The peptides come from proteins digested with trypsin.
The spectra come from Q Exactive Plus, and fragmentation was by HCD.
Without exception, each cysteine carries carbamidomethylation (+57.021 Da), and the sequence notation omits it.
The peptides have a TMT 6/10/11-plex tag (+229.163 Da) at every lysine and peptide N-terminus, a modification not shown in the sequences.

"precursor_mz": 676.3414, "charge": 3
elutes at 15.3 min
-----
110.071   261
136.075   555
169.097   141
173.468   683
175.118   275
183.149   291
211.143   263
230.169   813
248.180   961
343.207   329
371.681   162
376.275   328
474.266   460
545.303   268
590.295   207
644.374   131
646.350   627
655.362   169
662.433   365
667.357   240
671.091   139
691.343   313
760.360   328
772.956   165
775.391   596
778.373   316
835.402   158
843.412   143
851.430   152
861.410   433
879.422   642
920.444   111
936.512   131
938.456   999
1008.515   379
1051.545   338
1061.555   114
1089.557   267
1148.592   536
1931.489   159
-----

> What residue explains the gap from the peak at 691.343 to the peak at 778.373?
Here the gap is 87.030, a match for serine (S) with its residue mass of 87.032.

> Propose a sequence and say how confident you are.
ESSGTSTPLYETAPTTR
How sure: very strong
Could also be: none

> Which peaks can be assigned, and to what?
mz,ion
136.075,imm Y
169.097,AP internal
175.118,y1
183.149,PL-CO internal
211.143,PL internal
230.169,whole tag
474.266,y4
545.303,y5
590.295,b4
646.350,y6
691.343,b5
760.360,b6-H2O
775.391,y7
778.373,b6
851.430,a7
861.410,b7-H2O
879.422,b7
920.444,y8-H2O
938.456,y8
1051.545,y9
1089.557,b9
1148.592,y10

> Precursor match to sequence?
The computed m/z is 676.3425; the error is therefore -1.7 ppm.

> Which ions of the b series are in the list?
b4, b5, b6, b7 and b9.